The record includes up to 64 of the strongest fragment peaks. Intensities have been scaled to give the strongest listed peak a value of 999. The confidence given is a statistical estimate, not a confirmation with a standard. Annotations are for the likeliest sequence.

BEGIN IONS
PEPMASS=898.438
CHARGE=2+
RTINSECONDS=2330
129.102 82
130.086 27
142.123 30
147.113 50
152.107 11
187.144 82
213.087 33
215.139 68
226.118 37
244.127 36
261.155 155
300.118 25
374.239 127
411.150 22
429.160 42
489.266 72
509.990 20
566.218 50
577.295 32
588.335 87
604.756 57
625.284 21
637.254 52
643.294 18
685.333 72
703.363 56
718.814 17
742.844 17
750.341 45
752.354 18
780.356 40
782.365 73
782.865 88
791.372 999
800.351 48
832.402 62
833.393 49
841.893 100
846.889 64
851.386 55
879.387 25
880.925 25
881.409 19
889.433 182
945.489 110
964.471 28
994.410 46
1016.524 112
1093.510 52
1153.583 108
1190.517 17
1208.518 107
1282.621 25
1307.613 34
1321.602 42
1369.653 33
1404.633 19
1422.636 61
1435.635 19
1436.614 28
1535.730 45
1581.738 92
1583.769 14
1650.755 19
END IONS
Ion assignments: 147.113: y(1) +K; 261.155: y(2) +N; 374.239: y(3) +L; 489.266: y(4) +D; 588.335: y(5) +V; 703.363: y(6) +D; 832.402: y(7) +E; 945.489: y(8) +L; 1016.524: y(9) +A; 1153.583: y(10) +H; 577.295: y(10)^2+; 1282.621: y(11) +E; 1369.653: y(12) +S; 685.333: y(12)^2+; 742.844: y(13)^2+ +D; 1581.738: y(14) +P; 791.372: y(14)^2+; 841.893: y(15)^2+ +T; 215.139: b(2) +LT; 643.294: b(6); 780.356: b(7) +H; 851.386: b(8) +A; 964.471: b(9) +L; 1093.510: b(10) +E; 1307.613: b(12) +DV; 1422.636: b(13) +D; 1535.730: b(14) +L; 129.102: y(1)-H2O; 130.086: y(1)-NH3; 244.127: y(2)-NH3; 782.365: y(14)-H2O^2+; 782.865: y(14)-NH3^2+; 625.284: b(6)-H2O; 1404.633: b(13)-H2O; 187.144: a(2); 752.354: a(7); 889.433: prec-H2O^2+; 213.087: internal PD; 300.118: internal PDS; 429.160: internal PDSE; 566.218: internal PDSEH; 637.254: internal PDSEHA
Ranked matches:
* LTPDSEHALEDVDLNK (confident, 99%)
Mods: none | Backbone bonds with an ion: 15 of 15 | Source protein: tRNA methyltransferase 10 homolog B (TRMT10B, Q6PF06) | Observed mass: 1794.861 Da | Stretches of unproven order: none

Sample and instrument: Sampled organism(s): Homo sapiens. Acquired with HCD fragmentation.